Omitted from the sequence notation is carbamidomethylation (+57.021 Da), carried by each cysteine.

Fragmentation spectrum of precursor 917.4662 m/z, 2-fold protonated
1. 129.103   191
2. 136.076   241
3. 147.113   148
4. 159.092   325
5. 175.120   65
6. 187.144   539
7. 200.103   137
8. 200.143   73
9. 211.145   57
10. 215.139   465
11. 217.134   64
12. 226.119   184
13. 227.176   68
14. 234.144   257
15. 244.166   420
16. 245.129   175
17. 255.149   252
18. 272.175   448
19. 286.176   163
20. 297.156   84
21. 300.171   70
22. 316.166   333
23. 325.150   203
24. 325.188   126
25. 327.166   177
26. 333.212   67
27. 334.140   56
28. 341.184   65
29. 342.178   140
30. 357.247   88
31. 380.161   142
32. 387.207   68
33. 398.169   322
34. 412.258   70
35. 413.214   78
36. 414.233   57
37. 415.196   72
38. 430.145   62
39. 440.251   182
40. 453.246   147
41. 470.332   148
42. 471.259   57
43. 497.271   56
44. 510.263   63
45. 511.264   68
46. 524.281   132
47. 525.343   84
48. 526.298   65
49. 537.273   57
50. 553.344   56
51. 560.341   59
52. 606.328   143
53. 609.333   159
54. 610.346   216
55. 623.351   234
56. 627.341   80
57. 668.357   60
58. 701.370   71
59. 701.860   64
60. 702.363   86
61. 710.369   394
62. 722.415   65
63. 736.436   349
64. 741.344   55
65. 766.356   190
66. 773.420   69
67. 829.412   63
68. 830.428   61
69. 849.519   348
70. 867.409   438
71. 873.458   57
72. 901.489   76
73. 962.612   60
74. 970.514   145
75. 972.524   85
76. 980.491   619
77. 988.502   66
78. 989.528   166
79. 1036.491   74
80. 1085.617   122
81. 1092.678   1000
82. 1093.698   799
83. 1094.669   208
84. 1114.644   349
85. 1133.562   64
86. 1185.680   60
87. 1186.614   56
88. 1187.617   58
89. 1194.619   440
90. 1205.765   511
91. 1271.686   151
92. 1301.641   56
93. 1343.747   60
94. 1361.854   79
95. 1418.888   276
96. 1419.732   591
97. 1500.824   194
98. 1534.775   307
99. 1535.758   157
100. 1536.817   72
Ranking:
#1 WLDPQTLLTCCLVSK (0.99)
Molecular formula: C81H132N20O24S2
Monoisotopic mass: 1832.9165 Da
Mass error: +0.7 ppm
Cleavages seen: 10 of 14
Organism: Homo sapiens
Precursor neutral mass: 1832.918 Da
Interpreted peaks:
980.491  y(8)
1419.732  y(12)
272.175  a(2)
1194.619  y(10)
867.409  y(7)
710.369  y(12)^2
159.092  imm W
1534.775  y(13)
234.144  y(2)
129.103  y(1)-H2O
766.356  y(6)
440.251  PQTL internal
327.166  PQT internal
147.113  y(1)
606.328  y(5)
702.363  y(12)-NH3^2 13C
415.196  b(3)
701.370  y(12)-H2O^2
300.171  b(2)
387.207  a(3)
333.212  y(3)
701.860  y(12)-NH3^2
Probable second peptide in the scan: TIAQGGVLPNIQAVLLPK (2+), giving b(2) 215.139, y(2) 244.166, b(3) 286.176, y(3) 357.247, b(4) 414.233, y(4) 470.332, b(5) 471.259, b(7) 627.341, y(10) 1092.678, y(11) 1205.765, y(13) 1361.854

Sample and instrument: Sampled organism(s): Homo sapiens. Sample details: run type: fraction series; strain: MHCC97H; material: cells; health: hepatocellular carcinoma; method: Q Exactive, data-dependent LC-MS/MS; fraction: fraction 19. How were the ions fragmented? By HCD.